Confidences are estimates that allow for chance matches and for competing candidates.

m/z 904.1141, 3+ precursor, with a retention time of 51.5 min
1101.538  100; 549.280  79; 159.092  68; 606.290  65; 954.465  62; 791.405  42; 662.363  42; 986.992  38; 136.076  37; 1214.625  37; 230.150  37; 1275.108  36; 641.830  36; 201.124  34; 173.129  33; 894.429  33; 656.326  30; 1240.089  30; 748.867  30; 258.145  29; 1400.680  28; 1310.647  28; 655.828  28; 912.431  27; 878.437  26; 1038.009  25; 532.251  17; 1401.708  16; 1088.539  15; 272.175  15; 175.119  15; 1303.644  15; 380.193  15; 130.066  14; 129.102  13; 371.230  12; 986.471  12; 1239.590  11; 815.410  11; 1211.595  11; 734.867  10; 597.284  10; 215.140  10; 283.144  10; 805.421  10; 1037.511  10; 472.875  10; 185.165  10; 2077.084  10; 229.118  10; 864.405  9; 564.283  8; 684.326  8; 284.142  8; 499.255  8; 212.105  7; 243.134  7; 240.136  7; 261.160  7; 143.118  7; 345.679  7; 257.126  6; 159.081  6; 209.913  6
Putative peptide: EIHSC(+57.02)K(+58.01)VLEGVWIFYELPNYR (confidence 70%) / anything else (confidence 30%)
Neutral mass: 2709.320 Da
Ions assigned: 136.076 -> imm(Y) | 159.092 -> imm(W) | 175.119 -> y1 | 212.105 -> int. PN | 215.140 -> a2 | 243.134 -> b2 | 261.160 -> int. IF | 380.193 -> b3 | 532.251 -> y4-NH3 | 549.280 -> y4 | 597.284 -> b10-H2O++ | 606.290 -> b10++ | 655.828 -> b11++ | 656.326 -> b11++ isotope | 662.363 -> y5 | 748.867 -> b12++ | 791.405 -> y6 | 912.431 -> b7 | 954.465 -> y7 | 1101.538 -> y8 | 1214.625 -> y9 | 1310.647 -> b11

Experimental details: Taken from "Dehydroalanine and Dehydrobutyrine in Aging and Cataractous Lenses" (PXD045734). The origin of the sample is Homo sapiens. Sample details: material: lens fiber cells; extract: urea-insoluble fraction. Enzymatic digestion was performed using trypsin. Spectra from Q Exactive, fragmentation method HCD.